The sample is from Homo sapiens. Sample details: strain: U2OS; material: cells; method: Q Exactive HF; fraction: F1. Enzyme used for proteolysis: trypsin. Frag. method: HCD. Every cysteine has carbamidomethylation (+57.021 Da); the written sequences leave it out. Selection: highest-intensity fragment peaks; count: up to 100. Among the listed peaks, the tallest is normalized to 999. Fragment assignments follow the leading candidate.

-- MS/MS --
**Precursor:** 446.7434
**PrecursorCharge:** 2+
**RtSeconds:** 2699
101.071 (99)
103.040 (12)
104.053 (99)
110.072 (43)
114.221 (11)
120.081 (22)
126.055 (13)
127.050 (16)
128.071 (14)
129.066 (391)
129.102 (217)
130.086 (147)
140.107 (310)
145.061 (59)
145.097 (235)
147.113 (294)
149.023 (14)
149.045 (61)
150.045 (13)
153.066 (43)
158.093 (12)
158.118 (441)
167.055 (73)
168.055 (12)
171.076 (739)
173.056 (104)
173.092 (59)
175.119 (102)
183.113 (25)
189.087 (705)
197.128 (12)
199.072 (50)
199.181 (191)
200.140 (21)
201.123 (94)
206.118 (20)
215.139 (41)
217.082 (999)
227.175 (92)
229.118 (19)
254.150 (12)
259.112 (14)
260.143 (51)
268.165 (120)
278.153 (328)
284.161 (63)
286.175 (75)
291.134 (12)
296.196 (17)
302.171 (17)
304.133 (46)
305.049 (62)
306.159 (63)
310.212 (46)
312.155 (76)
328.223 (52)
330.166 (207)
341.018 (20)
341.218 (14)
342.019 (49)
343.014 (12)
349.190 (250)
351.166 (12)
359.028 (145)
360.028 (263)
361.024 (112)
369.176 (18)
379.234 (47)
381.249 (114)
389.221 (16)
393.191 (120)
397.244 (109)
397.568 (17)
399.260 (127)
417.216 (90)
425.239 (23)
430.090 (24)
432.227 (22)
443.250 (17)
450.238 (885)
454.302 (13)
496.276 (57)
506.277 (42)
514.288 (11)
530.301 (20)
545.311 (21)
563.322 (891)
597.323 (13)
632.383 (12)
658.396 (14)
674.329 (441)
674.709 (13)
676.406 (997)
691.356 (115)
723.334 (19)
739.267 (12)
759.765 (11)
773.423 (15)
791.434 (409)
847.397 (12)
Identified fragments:
147.113: y1
278.153: y2
349.190: y3
450.238: y4
563.322: y5
676.406: y6
791.434: y7
217.082: b2
330.166: b3
443.250: b4
129.102: y1-18
130.086: y1-17
260.143: y2-18
432.227: y4-18
545.311: y5-18
658.396: y6-18
773.423: y7-18
199.072: b2-18
312.155: b3-18
425.239: b4-18
597.323: b6-18
189.087: a2
302.171: a3
145.097: int. TA-28
173.092: int. TA
197.128: int. IT-18
199.181: int. LI-28
201.123: int. DL-28
215.139: int. IT
227.175: int. LI
229.118: int. DL
268.165: int. ITA-18
286.175: int. ITA
304.133: int. TAM
310.212: int. LIT-18
328.223: int. LIT
399.260: int. LITA
417.216: int. ITAM
104.053: immonium M
Peptide call: TDLITAMK
Est. probability: 0.99
Formula: C38H69N9O13S; Mass error: -1.5 ppm; Matched intensity: 63%; Backbone bonds with an ion: 7 of 7; Order not fixed by the main ion series: none